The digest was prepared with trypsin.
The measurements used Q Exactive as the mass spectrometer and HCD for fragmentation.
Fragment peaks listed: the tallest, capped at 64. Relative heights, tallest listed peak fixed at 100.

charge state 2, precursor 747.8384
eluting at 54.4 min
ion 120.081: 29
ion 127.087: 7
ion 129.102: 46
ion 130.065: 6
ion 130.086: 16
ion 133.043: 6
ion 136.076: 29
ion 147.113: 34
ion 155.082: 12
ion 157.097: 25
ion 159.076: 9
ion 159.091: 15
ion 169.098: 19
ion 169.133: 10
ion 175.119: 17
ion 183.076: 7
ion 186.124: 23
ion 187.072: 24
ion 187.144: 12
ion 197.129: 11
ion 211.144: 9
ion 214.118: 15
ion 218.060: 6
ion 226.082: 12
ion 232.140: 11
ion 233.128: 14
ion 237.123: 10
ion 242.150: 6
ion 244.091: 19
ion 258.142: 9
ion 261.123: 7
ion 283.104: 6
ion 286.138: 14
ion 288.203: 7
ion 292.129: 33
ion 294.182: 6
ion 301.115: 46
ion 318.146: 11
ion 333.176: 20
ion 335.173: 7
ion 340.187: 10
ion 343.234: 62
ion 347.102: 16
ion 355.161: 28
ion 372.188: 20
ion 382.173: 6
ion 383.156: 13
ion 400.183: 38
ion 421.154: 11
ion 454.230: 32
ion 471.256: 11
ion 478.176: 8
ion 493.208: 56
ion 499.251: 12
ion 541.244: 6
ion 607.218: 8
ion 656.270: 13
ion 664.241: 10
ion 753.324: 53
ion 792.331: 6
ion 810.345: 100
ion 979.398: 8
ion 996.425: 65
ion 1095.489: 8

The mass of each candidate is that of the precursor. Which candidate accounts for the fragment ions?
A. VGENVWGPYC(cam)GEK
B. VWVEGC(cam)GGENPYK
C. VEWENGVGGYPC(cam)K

A, VGENVWGPYC(cam)GEK. In terms of matched b and y ions, the counts are 12 for A, 1 for B and 1 for C.

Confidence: 99%
What each peak is: 127.087 -> internal-GP-CO, 129.102 -> a2+, 130.086 -> y1-NH3+, 133.043 -> Imm-C(cam), 136.076 -> Imm-Y, 147.113 -> y1+, 155.082 -> internal-GP, 157.097 -> b2+, 159.076 -> internal-GE-CO, 159.091 -> Imm-W, 186.124 -> internal-NV-CO, 187.072 -> internal-GE, 214.118 -> internal-NV, 218.060 -> internal-C(cam)G, 226.082 -> internal-EN-H2O, 233.128 -> internal-PY-CO, 244.091 -> internal-EN, 258.142 -> a3+, 261.123 -> internal-PY, 283.104 -> internal-GEN-H2O, 286.138 -> b3+, 301.115 -> internal-GEN, 318.146 -> internal-GPY, 333.176 -> y3+, 347.102 -> internal-C(cam)GE, 372.188 -> a4+, 382.173 -> b4-H2O+, 383.156 -> b4-NH3+, 400.183 -> b4+, 421.154 -> internal-PYC(cam), 471.256 -> a5+, 478.176 -> internal-GPYC(cam), 493.208 -> y4+, 499.251 -> b5+, 607.218 -> internal-PYC(cam)GE, 656.270 -> y5+, 753.324 -> y6+, 792.331 -> y7-H2O+, 810.345 -> y7+, 979.398 -> y8-NH3+, 996.425 -> y8+, 1095.489 -> y9+